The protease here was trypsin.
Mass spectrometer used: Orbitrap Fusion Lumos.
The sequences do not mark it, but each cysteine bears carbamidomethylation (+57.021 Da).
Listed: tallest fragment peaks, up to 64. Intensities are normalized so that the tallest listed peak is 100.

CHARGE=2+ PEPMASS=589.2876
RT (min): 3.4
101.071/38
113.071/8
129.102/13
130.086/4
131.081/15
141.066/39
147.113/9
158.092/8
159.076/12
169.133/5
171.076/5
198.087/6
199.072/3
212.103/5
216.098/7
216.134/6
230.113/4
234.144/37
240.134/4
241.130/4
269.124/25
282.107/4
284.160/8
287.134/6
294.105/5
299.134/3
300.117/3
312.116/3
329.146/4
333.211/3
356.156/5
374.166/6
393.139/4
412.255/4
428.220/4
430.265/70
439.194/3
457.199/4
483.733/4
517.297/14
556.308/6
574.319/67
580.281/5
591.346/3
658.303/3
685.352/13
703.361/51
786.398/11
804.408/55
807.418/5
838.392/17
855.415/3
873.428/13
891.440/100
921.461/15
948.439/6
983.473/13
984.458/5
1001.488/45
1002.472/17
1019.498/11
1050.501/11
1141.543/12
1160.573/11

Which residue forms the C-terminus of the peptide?
Lysine [K].

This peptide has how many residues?
Its length is 12 residues.

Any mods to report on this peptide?
None.

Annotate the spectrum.
Q immonium: 101.07
y1-H2O: 129.10
y1-NH3: 130.09
a2: 131.08
b2-H2O: 141.07
y1: 147.11
b2: 159.08
internal QS-H2O: 198.09
internal TQ-H2O: 212.10
internal QS: 216.10
y2-H2O: 216.13
internal TQ: 230.11
y2: 234.14
b3-H2O: 269.12
internal SPV: 284.16
b3: 287.13
y3: 333.21
b4-H2O: 356.16
b4: 374.17
y4-H2O: 412.26
y4: 430.27
b5-H2O: 457.20
y5: 517.30
y6-H2O: 556.31
y6: 574.32
precursor-H2O++: 580.28
y7-H2O: 685.35
y7: 703.36
y8-H2O: 786.40
y8: 804.41
y9-H2O: 873.43
y9: 891.44
y10-H2O: 1001.49
y10-NH3: 1002.47
y10: 1019.50

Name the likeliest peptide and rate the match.
GTQSTEGSPVSK - 0.99

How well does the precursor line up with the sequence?
Referenced to the computed m/z of 589.2884, the error is -1.4 ppm.

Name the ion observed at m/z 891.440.
m/z 891.440 is assigned as y9, that is, the last 9 residues (STEGSPVSK), charge 1+.

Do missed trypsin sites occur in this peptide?
The peptide contains none.